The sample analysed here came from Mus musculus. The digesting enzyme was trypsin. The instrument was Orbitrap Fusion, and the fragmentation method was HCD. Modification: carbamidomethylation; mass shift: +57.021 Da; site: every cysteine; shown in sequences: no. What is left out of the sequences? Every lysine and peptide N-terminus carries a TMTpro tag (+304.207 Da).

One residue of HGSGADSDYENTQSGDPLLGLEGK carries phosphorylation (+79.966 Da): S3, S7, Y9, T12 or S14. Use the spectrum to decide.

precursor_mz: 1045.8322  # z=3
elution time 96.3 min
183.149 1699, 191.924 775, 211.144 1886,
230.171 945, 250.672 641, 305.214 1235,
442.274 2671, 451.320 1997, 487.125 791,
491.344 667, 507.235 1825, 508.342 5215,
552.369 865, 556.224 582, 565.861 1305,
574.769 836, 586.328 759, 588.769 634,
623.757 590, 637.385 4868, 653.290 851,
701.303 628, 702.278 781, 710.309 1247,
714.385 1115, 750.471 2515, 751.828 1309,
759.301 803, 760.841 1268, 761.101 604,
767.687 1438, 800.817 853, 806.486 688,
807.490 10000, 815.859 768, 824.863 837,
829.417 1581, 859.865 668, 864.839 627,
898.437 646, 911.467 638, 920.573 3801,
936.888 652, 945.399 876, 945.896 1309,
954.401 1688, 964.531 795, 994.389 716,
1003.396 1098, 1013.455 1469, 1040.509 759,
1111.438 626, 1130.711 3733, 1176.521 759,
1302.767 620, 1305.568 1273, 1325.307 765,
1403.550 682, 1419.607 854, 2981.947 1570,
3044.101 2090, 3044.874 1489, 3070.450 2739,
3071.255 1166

The signal assigned to b8++ at 556.224 and b8 at 1111.438 is compatible with S7 and not with Y9. S7, not S3, is consistent with b3 at 586.328, b5 at 714.385 and b6 at 829.417. S7 accounts for b10++ at 702.278, b11++ at 759.301 and b10 at 1403.550, which T12 cannot do. The site turns out to be S7: HGSGADS[Phospho]DYENTQSGDPLLGLEGK.

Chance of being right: 0.99
Fragment ions:
- 183.149: internal-PL-CO
- 211.144: internal-PL
- 305.214: intact tag
- 442.274: b1
- 451.320: y1
- 507.235: b8-H3PO4++
- 508.342: y2
- 556.224: b8++
- 565.861: y8++
- 586.328: b3
- 588.769: b9-H3PO4++
- 637.385: y3
- 653.290: b10-H3PO4++
- 702.278: b10++
- 710.309: b11-H3PO4++
- 714.385: b5
- 750.471: y4
- 759.301: b11++
- 760.841: b12-H3PO4++
- 800.817: b12-H2O++
- 807.490: y5
- 824.863: b13-H3PO4++
- 829.417: b6
- 864.839: b13-H2O++
- 898.437: b7-H3PO4
- 920.573: y6
- 954.401: b16-H3PO4++
- 994.389: b16-H2O++
- 1003.396: b16++
- 1013.455: b8-H3PO4
- 1111.438: b8
- 1130.711: y8
- 1176.521: b9-H3PO4
- 1302.767: y10
- 1305.568: b10-H3PO4
- 1403.550: b10
- 1419.607: b11-H3PO4